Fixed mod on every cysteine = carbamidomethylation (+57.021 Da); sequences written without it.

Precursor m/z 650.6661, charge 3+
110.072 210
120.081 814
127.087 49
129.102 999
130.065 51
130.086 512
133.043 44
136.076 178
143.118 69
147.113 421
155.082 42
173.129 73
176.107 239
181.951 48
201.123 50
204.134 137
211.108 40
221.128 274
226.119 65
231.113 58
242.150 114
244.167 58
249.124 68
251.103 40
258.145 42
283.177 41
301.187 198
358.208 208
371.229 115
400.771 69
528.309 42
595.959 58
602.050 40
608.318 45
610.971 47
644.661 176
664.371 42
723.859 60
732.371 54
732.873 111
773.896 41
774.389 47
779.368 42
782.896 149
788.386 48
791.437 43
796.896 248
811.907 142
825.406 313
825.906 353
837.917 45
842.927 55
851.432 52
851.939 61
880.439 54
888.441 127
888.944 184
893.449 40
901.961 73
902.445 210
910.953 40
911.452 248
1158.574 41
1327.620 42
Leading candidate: FTTSVVRRSHYEEGPGK (almost certain)
Precursor mass error: +0.5 ppm; Share of listed intensity explained: 68%; Cleavages seen: 8 of 16; Taxon: Mus musculus; Neutral mass: 1948.976 Da; Order not fixed by the main ion series: T3-R7, R8-E12
Peaks accounted for: y(1) 147.113; y(2) 204.134; y(3) 301.187; y(4) 358.208; y(15)++ 851.432; y(16)++ 901.961; b(2) 249.124; b(7) 791.437; b(12)++ 732.371; b(13)++ 796.896; b(14)++ 825.406; b(16)++ 902.445; y(1)-H2O 129.102; y(1)-NH3 130.086; y(3)-H2O 283.177; y(15)-NH3++ 842.927; b(2)-H2O 231.113; b(12)-NH3++ 723.859; b(13)-NH3++ 788.386; a(2) 221.128; precursor-H2O+++ 644.661; internal GP-CO 127.087; internal GP 155.082; Imm-H 110.072; Imm-F 120.081; Imm-Y 136.076; b(14)++ 13C 825.906; y(15)++ 13C 851.939

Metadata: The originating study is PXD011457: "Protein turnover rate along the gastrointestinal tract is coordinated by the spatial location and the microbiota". The sample originates from Mus musculus. The sample: fraction: SAX fraction pH 11. The peptides come from proteins digested with trypsin. Tandem mass spectra were obtained by HCD.